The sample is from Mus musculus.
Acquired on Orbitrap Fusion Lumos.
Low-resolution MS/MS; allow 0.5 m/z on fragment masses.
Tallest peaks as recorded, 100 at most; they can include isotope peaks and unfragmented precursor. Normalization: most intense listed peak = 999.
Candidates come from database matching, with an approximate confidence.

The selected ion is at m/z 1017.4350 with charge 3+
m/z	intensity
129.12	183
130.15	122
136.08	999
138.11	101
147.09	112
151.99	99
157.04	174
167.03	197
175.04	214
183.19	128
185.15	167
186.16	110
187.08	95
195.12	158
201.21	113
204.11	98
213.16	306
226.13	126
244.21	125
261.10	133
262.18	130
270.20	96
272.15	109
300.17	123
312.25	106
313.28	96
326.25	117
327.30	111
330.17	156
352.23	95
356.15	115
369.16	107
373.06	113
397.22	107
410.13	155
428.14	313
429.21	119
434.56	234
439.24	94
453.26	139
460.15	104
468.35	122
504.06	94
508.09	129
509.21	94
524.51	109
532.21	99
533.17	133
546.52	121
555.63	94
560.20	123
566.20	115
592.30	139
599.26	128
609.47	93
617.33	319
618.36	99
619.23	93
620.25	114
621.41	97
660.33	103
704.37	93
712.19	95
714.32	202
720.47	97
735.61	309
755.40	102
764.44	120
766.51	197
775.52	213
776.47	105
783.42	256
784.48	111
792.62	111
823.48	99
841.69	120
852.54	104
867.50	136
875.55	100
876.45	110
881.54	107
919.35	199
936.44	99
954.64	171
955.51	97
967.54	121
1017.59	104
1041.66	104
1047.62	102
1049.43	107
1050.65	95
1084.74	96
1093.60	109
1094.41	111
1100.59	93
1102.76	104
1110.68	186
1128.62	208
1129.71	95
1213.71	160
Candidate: RPPSQSLTSSSLSSPDIFDS[+79.9663]PS[+79.9663]PEEDK - 85% / RPPSQSLTSSSLSS[+79.9663]PDIFDSPS[+79.9663]PEEDK - 5%
The site of the modification is ambiguous.
Modifications: phosphorylation on S20 and phosphorylation on S22 | Chemical formula: C122H194N32O55P2 | Calculated mass: 3049.2843 Da | Matched intensity: 17% | Backbone bonds with an ion: 8 of 26 | Source protein: SH3 domain-containing kinase-binding protein 1 (Sh3kbp1, Q8R550) | Organism: Mus musculus | Precursor neutral mass: 3049.283 Da
Peak assignments for the leading candidate:
a1 or y1-H2O 129.12
y1 147.09
a2 226.13
y2-H2O 244.21
y5 617.33
y5 iso1 618.36
b7 766.51
y7-H3PO4 783.42
b8 867.50
y7 881.54
b9 954.64
b9 iso1 955.51
b10 1041.66
b11 1128.62
b11 iso1 1129.71